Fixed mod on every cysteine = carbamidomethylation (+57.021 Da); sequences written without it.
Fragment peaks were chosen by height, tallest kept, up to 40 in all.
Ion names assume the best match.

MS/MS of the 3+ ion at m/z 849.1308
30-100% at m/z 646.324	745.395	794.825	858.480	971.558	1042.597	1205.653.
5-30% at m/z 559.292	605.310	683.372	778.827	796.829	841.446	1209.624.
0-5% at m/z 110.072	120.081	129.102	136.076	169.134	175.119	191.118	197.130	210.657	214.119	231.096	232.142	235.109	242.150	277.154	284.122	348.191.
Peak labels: 175.119 y1 +R, 232.142 y2 +G, 559.292 y5 +NNV, 646.324 y6 +S, 745.395 y7 +V, 858.480 y8 +I, 971.558 y9 +L, 1042.597 y10 +A, 1205.653 y11 +Y, 214.119 b2 +VN, 683.372 b7, 841.446 y8-NH3, 1209.624 b13-H2O, 235.109 int YA, 242.150 int GLA, 277.154 int IY, 348.191 int IYA, 136.076 Imm-Y
Peptide call: VNLEGGLATADSVIYALIVSNNVGR
Assignment confidence: strong, 90%
Not ruled out: none close
Mods: none | Elemental formula: C111H185N31O37 | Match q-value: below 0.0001 | Source protein: Putative Myb-like DNA-binding domain protein (BN1205_059725, A0A125YGJ1) | Position in protein: 965-989

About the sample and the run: The study's record names Homo sapiens and Toxoplasma gondii RH. Conditions of this sample: strain: RH AP2XII-1 mAID / AP2XI-2 mAID; material: infected human foreskin fibroblast cells; genotype: AP2XII-1 and AP2XI-2 conditional double knockdown (auxin-inducible degron); treatment: indole-3-acetic acid (AP2 depletion); time: 48 h; medium: DMEM with 10% fetal bovine serum. Proteolytic enzyme: trypsin. Acquisition instrument: Q Exactive HF.